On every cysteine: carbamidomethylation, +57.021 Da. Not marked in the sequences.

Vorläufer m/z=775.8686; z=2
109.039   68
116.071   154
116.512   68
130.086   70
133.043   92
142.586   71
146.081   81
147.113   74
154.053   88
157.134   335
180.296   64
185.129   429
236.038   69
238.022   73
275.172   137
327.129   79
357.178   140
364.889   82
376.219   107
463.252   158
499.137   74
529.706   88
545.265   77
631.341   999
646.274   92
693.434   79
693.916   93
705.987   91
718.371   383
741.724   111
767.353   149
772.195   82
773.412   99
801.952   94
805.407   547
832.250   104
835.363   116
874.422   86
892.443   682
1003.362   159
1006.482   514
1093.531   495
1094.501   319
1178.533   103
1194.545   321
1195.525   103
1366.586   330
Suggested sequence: LAGDTSNSSSPASTGAK [0.99]
Modifications: none
Theoretical neutral mass: 1549.7220 Da
Precursor mass error: +0.4 ppm
Backbone bonds with an ion: 11 of 16
Source protein: Microtubule-actin cross-linking factor 1, isoforms 6/7 (MACF1, O94854)
Position in protein: 3410-3426
Species: Homo sapiens
Measured neutral mass: 1549.723 Da
Residues the ladder does not order: L1-A2, G3-D4, T5-S6, P11-A12, G15-A16
Fragment ions:
109.039   68 ?
116.071   154 ?
116.512   68 ?
130.086   70 y1-NH3
133.043   92 ?
142.586   71 ?
146.081   81 ?
147.113   74 y1
154.053   88 ?
157.134   335 a2
180.296   64 ?
185.129   429 b2
236.038   69 ?
238.022   73 ?
275.172   137 y3
327.129   79 ?
357.178   140 b4
364.889   82 ?
376.219   107 y4
463.252   158 y5
499.137   74 ?
529.706   88 ?
545.265   77 b6
631.341   999 y7
646.274   92 ?
693.434   79 ?
693.916   93 ?
705.987   91 ?
718.371   383 y8
741.724   111 ?
767.353   149 precursor-NH3++
772.195   82 ?
773.412   99 ?
801.952   94 ?
805.407   547 y9
832.250   104 ?
835.363   116 ?
874.422   86 y10-H2O
892.443   682 y10
1003.362   159 ?
1006.482   514 y11
1093.531   495 ?
1094.501   319 ?
1178.533   103 ?
1194.545   321 ?
1195.525   103 ?
1366.586   330 ?

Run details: Material from Homo sapiens was analysed. Conditions of this sample: material: cultured cells; method: SILAC triplex (light, medium, heavy), Q Exactive HCD DDA; mixed cell types: embryonic stem cells, embryonic stem cell-derived MSC, bone marrow-derived MSC; extract: nuclear protein fraction; fraction: 4. MS2 fragmentation method: HCD.